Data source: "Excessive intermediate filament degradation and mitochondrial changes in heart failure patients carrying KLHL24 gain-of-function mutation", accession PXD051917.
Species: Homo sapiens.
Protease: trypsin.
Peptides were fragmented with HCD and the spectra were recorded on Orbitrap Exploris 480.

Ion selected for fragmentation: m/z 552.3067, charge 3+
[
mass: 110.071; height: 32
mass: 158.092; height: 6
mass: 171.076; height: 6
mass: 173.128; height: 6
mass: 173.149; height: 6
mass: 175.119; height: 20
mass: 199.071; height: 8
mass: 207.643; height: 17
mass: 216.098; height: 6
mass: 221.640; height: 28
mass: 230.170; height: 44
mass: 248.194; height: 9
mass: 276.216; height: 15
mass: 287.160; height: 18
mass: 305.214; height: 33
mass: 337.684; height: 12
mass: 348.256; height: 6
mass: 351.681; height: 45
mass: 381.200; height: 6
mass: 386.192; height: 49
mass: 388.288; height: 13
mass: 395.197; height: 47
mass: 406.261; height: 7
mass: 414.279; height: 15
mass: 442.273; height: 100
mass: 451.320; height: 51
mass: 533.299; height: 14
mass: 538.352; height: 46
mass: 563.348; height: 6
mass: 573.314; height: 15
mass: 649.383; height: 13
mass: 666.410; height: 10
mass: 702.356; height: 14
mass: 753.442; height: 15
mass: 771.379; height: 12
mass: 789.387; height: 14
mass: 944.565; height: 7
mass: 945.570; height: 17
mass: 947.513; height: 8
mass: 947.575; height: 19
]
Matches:
- [TMTpro]-HMESLSQSK[TMTpro] (0.99)
Modified residues: a TMTpro tag on the N-terminus and a TMTpro tag on K9
Chemical formula: C58[13C]14H121N15[15N]4O22S
Theoretical neutral mass: 1653.9005 Da
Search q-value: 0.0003
Organism: Homo sapiens
Order taken from the database: none
Peak annotations:
| m/z | ion |
|---|---|
| 110.071 | imm(H) |
| 216.098 | int(SQ) |
| 221.640 | b1++ |
| 287.160 | b2++ |
| 305.214 | whole tag |
| 351.681 | b3++ |
| 386.192 | b4-H2O++ |
| 395.197 | b4++ |
| 414.279 | a1 |
| 442.273 | b1 |
| 451.320 | y1 |
| 538.352 | y2 |
| 573.314 | b2 |
| 649.383 | y3-NH3 |
| 666.410 | y3 |
| 702.356 | b3 |
| 753.442 | y4 |
| 771.379 | b4-H2O |
| 789.387 | b4 |